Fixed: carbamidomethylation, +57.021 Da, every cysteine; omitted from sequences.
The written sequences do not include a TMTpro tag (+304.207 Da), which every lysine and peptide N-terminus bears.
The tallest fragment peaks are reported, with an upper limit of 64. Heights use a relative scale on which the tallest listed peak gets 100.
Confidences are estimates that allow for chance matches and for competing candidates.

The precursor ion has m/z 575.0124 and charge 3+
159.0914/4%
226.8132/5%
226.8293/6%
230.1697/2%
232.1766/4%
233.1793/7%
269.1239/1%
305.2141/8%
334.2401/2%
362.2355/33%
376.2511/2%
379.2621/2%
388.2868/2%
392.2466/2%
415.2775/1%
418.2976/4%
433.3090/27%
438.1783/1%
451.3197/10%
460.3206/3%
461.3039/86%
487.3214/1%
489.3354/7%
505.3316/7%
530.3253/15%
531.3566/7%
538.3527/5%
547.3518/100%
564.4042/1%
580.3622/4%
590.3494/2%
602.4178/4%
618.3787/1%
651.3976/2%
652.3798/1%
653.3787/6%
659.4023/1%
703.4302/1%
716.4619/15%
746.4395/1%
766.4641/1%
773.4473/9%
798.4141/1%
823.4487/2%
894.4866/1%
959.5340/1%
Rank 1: IALNIAGDAEK
Confidence in the match: high, 90%
Chemical formula: C64[13C]14H133N15[15N]4O23
Theoretical neutral mass: 1722.0173 Da
Precursor mass error: -1.1 ppm
Cleavages seen: 9 of 10
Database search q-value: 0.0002
Observed mass: 1722.015 Da
Marked peaks:
tag ion: 305.2141
b1+: 418.2976
y1-H2O+: 433.3090
y1+: 451.3197
b2+: 489.3354
y2+: 580.3622
b3+: 602.4178
y3+: 651.3976
b4+: 716.4619
y5+: 823.4487
y6+: 894.4866
Probably mixed in: SIPGNWIDSK (3+, m/z 575.67): b2+ 505.3316, y2+ 538.3527, y3+ 653.3787, b4+ 659.4023, y4+ 766.4641, b5+ 773.4473

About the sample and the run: Protein cleavage by trypsin. These spectra were measured on Orbitrap Fusion Lumos.